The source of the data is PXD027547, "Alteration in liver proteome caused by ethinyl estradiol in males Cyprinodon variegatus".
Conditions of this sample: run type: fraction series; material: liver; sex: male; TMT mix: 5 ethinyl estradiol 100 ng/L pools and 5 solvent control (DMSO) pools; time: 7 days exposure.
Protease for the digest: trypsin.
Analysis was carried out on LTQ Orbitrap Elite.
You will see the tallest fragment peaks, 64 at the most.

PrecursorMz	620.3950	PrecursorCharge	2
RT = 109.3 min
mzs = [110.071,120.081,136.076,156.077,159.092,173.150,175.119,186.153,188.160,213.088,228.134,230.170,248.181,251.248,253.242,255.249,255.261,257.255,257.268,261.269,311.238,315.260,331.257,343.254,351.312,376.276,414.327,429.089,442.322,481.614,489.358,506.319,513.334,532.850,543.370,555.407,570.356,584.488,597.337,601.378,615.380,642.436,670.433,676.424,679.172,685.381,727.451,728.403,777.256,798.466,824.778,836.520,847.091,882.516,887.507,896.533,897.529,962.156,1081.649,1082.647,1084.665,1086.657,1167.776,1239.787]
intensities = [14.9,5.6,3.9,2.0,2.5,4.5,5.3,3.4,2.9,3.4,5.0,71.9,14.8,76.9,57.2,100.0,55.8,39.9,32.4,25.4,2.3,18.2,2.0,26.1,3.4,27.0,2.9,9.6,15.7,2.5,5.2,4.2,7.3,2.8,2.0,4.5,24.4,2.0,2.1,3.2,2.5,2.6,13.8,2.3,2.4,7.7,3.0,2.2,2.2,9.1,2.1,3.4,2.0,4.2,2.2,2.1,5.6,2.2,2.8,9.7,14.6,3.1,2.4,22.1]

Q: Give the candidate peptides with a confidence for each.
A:
1. (+229.16)-LVIDGHK(+229.16): 0.99

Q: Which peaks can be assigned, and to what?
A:
ion	m/z
Imm-H	110.071
intact tag	230.170
a1	315.260
b1	343.254
y1	376.276
a2	414.327
b2	442.322
y2	513.334
b3	555.407
y3	570.356
a4	642.436
b4	670.433
y4	685.381
b5	727.451
y5	798.466
y6	897.529
prec	1239.787